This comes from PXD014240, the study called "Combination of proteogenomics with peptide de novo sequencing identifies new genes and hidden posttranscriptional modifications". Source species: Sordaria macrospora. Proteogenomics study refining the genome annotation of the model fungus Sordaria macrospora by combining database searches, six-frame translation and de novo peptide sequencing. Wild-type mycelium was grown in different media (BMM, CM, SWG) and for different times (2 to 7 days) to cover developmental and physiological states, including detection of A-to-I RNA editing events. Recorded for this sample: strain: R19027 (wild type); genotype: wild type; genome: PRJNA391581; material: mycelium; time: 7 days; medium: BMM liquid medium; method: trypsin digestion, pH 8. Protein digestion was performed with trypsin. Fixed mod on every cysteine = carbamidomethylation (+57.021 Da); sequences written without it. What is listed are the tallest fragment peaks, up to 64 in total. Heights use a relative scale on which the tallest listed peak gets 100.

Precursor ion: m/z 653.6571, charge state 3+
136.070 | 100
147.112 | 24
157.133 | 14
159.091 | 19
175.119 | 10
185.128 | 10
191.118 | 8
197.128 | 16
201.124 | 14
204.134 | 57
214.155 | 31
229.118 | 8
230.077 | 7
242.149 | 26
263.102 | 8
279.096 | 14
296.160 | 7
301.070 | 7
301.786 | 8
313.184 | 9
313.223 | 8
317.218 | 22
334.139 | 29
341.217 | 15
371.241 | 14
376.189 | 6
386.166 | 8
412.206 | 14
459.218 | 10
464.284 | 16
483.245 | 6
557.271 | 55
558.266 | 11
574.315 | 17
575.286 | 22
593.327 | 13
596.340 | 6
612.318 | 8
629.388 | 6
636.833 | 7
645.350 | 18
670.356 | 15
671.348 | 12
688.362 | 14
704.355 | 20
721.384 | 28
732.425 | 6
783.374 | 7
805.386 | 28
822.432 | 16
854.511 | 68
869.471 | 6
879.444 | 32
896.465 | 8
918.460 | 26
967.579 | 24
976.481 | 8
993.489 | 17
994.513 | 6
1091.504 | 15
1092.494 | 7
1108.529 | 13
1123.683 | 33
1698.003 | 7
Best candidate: QIAFDLYDNGTQEFLGK
Estimated probability: 99%
Runners-up: n/a
Calculated monoisotopic mass: 1957.9422 Da
Share of listed intensity explained: 50%
Bonds covered: 14 of 16
Termini: one end was not made by the enzyme
Peak annotations: {"147.112": "y1", "204.134": "y2", "317.218": "y3", "464.284": "y4", "593.327": "y5", "721.384": "y6", "822.432": "y7", "879.444": "y8", "993.489": "y9", "1108.529": "y10", "242.149": "b2", "313.184": "b3", "575.286": "b5", "688.362": "b6", "704.355": "y6-NH3", "976.481": "y9-NH3", "1091.504": "y10-NH3", "296.160": "b3-NH3", "557.271": "b5-H2O", "670.356": "b6-H2O", "214.155": "a2", "157.133": "internal IA-CO", "185.128": "internal IA", "201.124": "internal DL-CO", "229.118": "internal DL", "230.077": "internal DN", "263.102": "internal FD", "279.096": "internal YD", "334.139": "internal AFD"}